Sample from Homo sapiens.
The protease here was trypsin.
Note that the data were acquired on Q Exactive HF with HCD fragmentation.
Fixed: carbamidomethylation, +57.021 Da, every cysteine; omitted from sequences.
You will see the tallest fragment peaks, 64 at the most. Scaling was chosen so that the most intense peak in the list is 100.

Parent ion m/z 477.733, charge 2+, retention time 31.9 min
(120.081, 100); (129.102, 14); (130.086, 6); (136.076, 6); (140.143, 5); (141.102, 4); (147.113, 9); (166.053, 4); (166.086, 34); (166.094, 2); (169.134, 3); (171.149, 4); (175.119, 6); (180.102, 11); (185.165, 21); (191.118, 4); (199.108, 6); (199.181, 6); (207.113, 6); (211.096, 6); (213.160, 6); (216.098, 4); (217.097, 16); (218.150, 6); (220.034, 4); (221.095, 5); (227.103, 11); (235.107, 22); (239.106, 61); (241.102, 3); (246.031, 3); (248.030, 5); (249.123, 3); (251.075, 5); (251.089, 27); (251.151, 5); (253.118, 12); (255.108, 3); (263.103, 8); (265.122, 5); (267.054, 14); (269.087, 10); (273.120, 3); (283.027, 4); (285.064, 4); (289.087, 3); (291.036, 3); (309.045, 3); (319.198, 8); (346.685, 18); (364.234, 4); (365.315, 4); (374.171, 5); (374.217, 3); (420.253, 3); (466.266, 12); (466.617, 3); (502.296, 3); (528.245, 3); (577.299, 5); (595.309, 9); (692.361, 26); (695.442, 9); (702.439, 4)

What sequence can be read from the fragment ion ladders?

Precursor: m/z 477.733; charge: 2+; neutral mass: 953.451 Da.

Reading the y ions from the C-terminus, with water plus a proton (19.018) as the start:
y1 147.113: +128.095 = K
y2 218.150: +71.037 = A
y3 319.198: +101.048 = T
y4 466.266: +147.068 = F
y5 595.309: +129.043 = E
y6 692.361: +97.052 = P
Difference between MH+ and the last y ion: 262.10 = possibly D + F, or M + M (order not shown)

Reading, N- to C-terminus: <262.10>PEFTAK (unresolved stretches are given as masses).

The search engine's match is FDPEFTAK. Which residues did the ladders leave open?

262.10 = FD (calculated 262.095)
The whole peptide comes to 953.449 Da, against 953.451 measured.

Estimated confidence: 99%
Fragment assignments: 147.113 = y1, 218.150 = y2, 319.198 = y3, 466.266 = y4, 595.309 = y5, 692.361 = y6, 346.685 = y6 2+, 263.103 = b2, 129.102 = y1-H2O, 130.086 = y1-NH3, 577.299 = y5-H2O, 235.107 = a2, 374.171 = PEF internal, 120.081 = imm(F)